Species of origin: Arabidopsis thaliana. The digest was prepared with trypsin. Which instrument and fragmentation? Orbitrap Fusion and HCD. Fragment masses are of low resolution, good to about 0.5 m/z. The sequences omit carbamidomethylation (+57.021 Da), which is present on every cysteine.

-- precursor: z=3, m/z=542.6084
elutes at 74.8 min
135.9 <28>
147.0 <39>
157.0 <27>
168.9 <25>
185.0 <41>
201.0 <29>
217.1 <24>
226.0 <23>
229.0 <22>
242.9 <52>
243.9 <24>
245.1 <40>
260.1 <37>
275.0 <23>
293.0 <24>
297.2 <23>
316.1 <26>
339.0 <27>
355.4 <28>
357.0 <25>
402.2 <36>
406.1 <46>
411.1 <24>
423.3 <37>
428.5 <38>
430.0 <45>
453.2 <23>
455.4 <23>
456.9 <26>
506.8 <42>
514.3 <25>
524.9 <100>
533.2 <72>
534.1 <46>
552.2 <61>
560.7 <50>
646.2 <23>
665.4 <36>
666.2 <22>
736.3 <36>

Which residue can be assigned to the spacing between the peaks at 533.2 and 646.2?
Subtraction gives 113.0, which matches the residue mass of leucine or isoleucine (L/I) (113.1).

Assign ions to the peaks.
| m/z | ion |
|---|---|
| 147.0 | y1 +K |
| 260.1 | y2 +L |
| 423.3 | y3 +Y |
| 552.2 | y4 +E |
| 665.4 | y5 +I |
| 736.3 | y6 +A |
| 402.2 | b4 |
| 533.2 | b5 +M |
| 646.2 | b6 +L |
| 226.0 | b2-H2O |
| 297.2 | b3-H2O |
| 135.9 | imm(Y) |

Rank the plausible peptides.
DKASMLDEAIEYLK
Confidence: 99%

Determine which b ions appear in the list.
b4, b5 and b6.

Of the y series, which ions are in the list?
y1, y2, y3, y4, y5 and y6.

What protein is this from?
Transcription factor ALC (ALC, Q9FHA2), residues 127 to 140; the same sequence is also encoded elsewhere (other genes: 9).